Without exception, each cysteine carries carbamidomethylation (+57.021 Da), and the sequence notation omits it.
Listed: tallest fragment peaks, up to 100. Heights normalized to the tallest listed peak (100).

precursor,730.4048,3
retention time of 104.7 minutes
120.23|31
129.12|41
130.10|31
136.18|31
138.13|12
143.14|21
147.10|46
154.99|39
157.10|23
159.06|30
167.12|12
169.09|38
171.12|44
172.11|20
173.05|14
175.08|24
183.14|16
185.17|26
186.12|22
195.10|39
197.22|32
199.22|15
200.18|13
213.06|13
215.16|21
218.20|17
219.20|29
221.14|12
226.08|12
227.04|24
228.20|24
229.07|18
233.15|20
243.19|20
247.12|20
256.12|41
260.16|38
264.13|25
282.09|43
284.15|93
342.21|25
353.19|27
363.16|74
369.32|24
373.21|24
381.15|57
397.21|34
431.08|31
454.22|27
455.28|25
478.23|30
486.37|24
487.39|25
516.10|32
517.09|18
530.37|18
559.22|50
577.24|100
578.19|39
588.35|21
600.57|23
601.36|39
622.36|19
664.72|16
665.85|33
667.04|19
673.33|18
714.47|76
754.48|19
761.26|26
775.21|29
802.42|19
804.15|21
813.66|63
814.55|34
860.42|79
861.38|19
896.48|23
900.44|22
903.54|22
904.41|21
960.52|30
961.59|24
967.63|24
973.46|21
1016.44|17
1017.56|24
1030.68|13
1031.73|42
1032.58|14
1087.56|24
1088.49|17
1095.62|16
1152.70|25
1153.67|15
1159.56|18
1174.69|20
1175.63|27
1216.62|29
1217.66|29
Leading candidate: GHSVPVPGELGGAAM[+15.9949]VIDLLLK
Match confidence: 0.99
Runners-up: none found
Mods: oxidation on M15
Chemical formula: C98H165N25O29S
Bonds covered: 18 of 21
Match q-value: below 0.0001
Protein match: Fumarate reductase/succinate dehydrogenase (MSMEI_3570, I7FMU0)
Position in protein: 166-187
Organism: Mycolicibacterium smegmatis
Measured neutral mass: 2188.193 Da
Fragment ions:
mz,ion
129.12,y(1)-H2O
147.10,y(1)
167.12,a(2)
195.10,b(2)
243.19,y(2)-NH3
260.16,y(2)
264.13,b(3)-H2O
282.09,b(3)
353.19,a(4)
363.16,b(4)-H2O
373.21,y(3)
381.15,b(4)
478.23,b(5)
486.37,y(4)
487.39,b(10) 2+
516.10,b(11) 2+
577.24,b(6)
578.19,b(6) M+1
601.36,y(5)
665.85,y(13) 2+
714.47,y(6)
813.66,y(7)
814.55,y(7) M+1
860.42,b(9)
861.38,b(9) M+1
960.52,y(8)
961.59,y(8) M+1
973.46,b(10)
1031.73,y(9)
1032.58,y(9) M+1
1087.56,b(12)
1088.49,b(12) M+1
1216.62,y(12)

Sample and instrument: The sample was obtained from Mycolicibacterium smegmatis. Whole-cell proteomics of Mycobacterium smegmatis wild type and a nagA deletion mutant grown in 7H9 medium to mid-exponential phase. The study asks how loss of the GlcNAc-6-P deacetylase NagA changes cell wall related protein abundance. The sample: material: whole cells; medium: Middlebrook 7H9; time: mid-exponential phase (OD600 0.8); genotype: wild type. Peptides were generated by digestion with trypsin. Acquired on Orbitrap Fusion. Fragment tolerance: 0.5 m/z.